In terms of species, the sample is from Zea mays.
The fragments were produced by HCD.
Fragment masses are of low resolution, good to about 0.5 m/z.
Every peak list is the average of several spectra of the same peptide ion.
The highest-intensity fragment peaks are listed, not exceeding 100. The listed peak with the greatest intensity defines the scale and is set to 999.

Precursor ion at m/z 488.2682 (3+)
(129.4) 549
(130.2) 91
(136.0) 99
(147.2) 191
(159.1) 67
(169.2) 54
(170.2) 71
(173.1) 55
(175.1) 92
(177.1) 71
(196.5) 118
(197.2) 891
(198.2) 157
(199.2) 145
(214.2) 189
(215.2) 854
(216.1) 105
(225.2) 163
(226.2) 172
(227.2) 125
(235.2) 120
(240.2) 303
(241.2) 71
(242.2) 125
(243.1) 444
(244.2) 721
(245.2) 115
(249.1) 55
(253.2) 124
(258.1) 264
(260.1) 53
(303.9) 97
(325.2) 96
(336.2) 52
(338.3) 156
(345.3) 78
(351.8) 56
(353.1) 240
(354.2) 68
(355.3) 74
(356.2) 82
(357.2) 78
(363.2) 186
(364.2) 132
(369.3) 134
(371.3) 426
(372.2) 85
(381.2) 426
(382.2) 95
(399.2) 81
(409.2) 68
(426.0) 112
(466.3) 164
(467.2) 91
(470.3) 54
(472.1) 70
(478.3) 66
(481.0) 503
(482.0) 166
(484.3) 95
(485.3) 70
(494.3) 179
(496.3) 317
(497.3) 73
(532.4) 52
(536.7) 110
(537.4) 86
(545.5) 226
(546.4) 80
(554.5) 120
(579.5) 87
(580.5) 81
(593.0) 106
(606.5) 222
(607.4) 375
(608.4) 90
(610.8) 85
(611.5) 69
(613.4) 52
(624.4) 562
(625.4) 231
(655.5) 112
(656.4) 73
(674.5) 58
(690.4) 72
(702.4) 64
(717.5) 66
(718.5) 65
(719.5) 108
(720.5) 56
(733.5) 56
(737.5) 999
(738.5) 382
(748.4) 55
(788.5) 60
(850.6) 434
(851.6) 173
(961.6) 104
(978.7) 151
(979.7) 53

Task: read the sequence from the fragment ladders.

Precursor (3+) at m/z 488.2682: neutral mass 1461.783 Da.

y ladder, starting at 19.018 for water plus a proton, read from the C-terminus:
y1 147.2: +128.2 = K/Q
y2 244.2: +97.0 = P
y3 381.2: +137.0 = H
y4 496.3: +115.1 = D
y5 624.4: +128.1 = K/Q
y6 737.5: +113.1 = L/I
y7 850.6: +113.1 = L/I
y8 978.7: +128.1 = K/Q
Last y ion to MH+: 484.1 = residues left unassigned

b ladder (N-terminus first), start = proton (1.007):
b2 243.1: +242.1 = possibly E + L/I, or K/Q + N (order not shown)
b3 356.2: +113.1 = L/I
b5 613.4: +257.2 = possibly A + W, or E + K/Q, or R + T (order not shown)

The complement of y 978.7 lies 128.9 from b 356.2: E

What the steps support is {242.1}LE(K/Q)LL(K/Q)DHP(K/Q); they leave the rest open. L stands for leucine or isoleucine, which have the same mass.

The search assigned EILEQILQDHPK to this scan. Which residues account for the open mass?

EI accounts for the 242.1 gap (calc. 242.127).
Its calculated mass is 1461.783 Da, and the precursor gives 1461.783.

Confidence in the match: almost certain
Peak labels: 147.2 y1 | 215.2 a2 | 225.2 b2-H2O | 226.2 y2-H2O or b2-NH3 | 243.1 b2 | 244.2 y2 | 356.2 b3 | 369.3 y6++ | 381.2 y3 | 382.2 y3 isotope | 426.0 y7++ | 478.3 y4-H2O | 484.3 b8++ | 496.3 y4 | 497.3 y4 isotope | 554.5 y9++ | 610.8 y10++ or b10++ | 613.4 b5 | 624.4 y5 | 625.4 y5 isotope | 737.5 y6 | 738.5 y6 isotope | 850.6 y7 | 851.6 y7 isotope | 978.7 y8 | 979.7 y8 isotope